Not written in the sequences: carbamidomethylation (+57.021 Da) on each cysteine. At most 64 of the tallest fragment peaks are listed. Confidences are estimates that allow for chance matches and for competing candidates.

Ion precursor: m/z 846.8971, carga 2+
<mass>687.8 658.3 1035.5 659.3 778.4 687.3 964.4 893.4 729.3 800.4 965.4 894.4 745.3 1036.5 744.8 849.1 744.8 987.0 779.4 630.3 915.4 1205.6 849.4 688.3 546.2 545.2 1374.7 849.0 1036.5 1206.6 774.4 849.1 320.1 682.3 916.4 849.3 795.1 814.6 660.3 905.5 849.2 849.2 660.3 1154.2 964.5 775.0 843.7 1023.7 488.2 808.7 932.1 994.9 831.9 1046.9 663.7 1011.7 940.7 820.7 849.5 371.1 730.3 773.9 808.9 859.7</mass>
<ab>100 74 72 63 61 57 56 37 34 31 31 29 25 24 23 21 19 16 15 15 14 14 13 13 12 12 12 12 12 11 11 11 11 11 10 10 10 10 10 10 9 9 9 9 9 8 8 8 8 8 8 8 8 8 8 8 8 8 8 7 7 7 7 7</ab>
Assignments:
y6	778.4
y7	893.4
y8	964.4
y9	1035.5
y11	1205.6
y13(2+)	687.8
y14(2+)	744.8
b3	320.1
b5	488.2
b6	545.2
b7	658.3
b8	729.3
b9	800.4
b10	915.4
a7	630.3
b8 iso1	730.3
y6 iso1	779.4
b10 iso1	916.4
y9 iso1	1036.5
y11 iso1	1206.6
Best hit: GFDPAGLAADPETFER, 0.99
Molecular formula: C75H109N19O26; Theoretical neutral mass: 1691.7791 Da; Intensity explained: 51%; Bonds covered: 8 of 15

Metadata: Biological source: Euglena gracilis. Proteins were proteolysed with trypsin. The fragment scans are low resolution (about ±0.5 m/z).